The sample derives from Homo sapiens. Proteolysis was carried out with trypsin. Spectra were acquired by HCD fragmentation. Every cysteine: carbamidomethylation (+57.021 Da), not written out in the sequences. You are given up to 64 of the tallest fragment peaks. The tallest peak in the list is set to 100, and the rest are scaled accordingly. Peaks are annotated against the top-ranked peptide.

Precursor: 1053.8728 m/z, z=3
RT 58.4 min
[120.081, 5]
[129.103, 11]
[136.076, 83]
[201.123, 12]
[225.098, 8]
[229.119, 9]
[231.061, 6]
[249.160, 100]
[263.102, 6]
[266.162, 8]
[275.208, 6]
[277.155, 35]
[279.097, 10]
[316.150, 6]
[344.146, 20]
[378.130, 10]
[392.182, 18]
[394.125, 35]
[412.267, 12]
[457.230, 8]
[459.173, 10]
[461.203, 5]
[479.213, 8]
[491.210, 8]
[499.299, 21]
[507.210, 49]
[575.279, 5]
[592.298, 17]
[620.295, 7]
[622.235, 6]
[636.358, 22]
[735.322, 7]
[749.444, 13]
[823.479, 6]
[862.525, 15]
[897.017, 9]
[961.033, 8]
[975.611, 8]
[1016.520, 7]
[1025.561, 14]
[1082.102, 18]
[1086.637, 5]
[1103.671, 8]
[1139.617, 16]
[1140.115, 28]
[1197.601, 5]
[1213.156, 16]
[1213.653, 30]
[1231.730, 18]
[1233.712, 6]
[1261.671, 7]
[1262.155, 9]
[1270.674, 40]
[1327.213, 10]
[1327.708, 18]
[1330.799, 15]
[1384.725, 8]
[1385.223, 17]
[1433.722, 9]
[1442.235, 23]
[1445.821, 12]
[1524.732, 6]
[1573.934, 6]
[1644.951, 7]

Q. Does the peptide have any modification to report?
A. Modifications to report: none.

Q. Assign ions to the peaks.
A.
275.208: y2
412.267: y3
499.299: y4
636.358: y5
749.444: y6
862.525: y7
975.611: y8
1103.671: y9
1231.730: y11
1330.799: y12
1445.821: y13
1573.934: y14
1644.951: y15
961.033: y17^2
1025.561: y18^2
1082.102: y19^2
1139.617: y20^2
1213.156: y21^2
1270.674: y22^2
1327.213: y23^2
1384.725: y24^2
1442.235: y25^2
277.155: b2
392.182: b3
507.210: b4
620.295: b5
735.322: b6
129.103: y1-H2O
1086.637: y9-NH3
1261.671: y22-H2O^2
1262.155: y22-NH3^2
1433.722: y25-NH3^2
249.160: a2
479.213: a4
592.298: a5
201.123: internal DI-CO
225.098: internal HS
229.119: internal DI
231.061: internal DD
263.102: internal DF
266.162: internal HK
279.097: internal YD
344.146: internal DDI
378.130: internal DFD
394.125: internal YDD
459.173: internal DDID
120.081: imm. F
136.076: imm. Y
1140.115: y20^2 13C
1213.653: y21^2 13C
1327.708: y23^2 13C
1385.223: y24^2 13C

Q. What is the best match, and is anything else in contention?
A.
  LYDDIDFDIEEFAKDVGAQILLHSHKK (0.99)